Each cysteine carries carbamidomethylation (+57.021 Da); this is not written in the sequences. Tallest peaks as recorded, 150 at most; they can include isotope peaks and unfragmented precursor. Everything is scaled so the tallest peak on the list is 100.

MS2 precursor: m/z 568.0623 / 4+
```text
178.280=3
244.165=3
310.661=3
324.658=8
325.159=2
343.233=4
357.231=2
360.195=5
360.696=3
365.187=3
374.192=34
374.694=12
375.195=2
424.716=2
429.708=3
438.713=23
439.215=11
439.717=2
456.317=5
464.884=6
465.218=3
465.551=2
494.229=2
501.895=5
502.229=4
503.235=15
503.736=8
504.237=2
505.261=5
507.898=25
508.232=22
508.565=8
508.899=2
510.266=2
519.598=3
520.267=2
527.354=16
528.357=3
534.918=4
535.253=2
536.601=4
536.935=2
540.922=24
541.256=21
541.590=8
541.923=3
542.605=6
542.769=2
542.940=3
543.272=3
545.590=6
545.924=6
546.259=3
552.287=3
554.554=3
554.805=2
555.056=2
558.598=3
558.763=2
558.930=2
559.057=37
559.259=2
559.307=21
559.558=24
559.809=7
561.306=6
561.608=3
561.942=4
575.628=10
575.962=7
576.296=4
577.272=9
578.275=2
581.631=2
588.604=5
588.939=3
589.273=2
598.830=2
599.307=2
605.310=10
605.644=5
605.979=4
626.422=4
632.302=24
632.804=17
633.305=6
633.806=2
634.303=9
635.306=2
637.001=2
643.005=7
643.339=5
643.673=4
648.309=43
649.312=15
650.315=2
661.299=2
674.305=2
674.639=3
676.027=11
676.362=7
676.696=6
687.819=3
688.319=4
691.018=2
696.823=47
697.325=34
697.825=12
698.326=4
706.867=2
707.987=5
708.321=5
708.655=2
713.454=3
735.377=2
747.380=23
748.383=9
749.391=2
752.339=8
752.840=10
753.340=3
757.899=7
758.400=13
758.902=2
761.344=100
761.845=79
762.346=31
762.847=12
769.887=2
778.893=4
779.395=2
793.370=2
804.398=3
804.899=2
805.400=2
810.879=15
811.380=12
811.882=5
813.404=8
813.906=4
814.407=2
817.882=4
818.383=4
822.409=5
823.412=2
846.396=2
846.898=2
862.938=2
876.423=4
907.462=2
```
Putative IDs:
#1 RLNTLAHYQVTDGSSVALVPK | 90%
Precursor error: -1.1 ppm
Bond coverage: 9 of 20
Source protein: Plexin-A1 (Plxna1, P70206)
Measured neutral mass: 2268.220 Da
Stretches of unproven order: R1-V10, T11-D12, P20-K21
Interpreted peaks:
527.354	y5
676.027	b19 3+
605.310	b17 3+
813.404	b15-H2O 2+
676.362	b19 3+ isotope
643.005	b18 3+
676.696	b19 3+ 2nd isotope
456.317	y4
822.409	b15 2+
605.644	b17 3+ isotope
643.339	b18 3+ isotope
626.422	y6
643.673	b18 3+ 2nd isotope
813.906	b15-H2O 2+ isotope
343.233	y3
605.979	b17 3+ 2nd isotope
778.893	b14 2+
528.357	y5 isotope
713.454	y7
244.165	y2
519.598	b14 3+
735.377	b13 2+
581.631	b16 3+
814.407	b15-H2O 2+ 2nd isotope
779.395	b14 2+ isotope
357.231	y7 2+
598.830	b10 2+
862.938	b16-H2O 2+
769.887	b14-H2O 2+
706.867	b12 2+
907.462	b17 2+
Probably mixed in: DRFSAAVEECRAELEQETK (4+, m/z 567.77): y4 505.261, b5 577.272, y5 634.303, b6 648.309, b7 747.380, b8 876.423

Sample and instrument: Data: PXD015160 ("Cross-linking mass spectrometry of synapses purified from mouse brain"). This one is from Mus musculus. Recorded for this sample: material: hippocampal synaptosomes; treatment: DSSO cross-linking. enzyme=trypsin. How were the spectra acquired? On LTQ Orbitrap, using CID.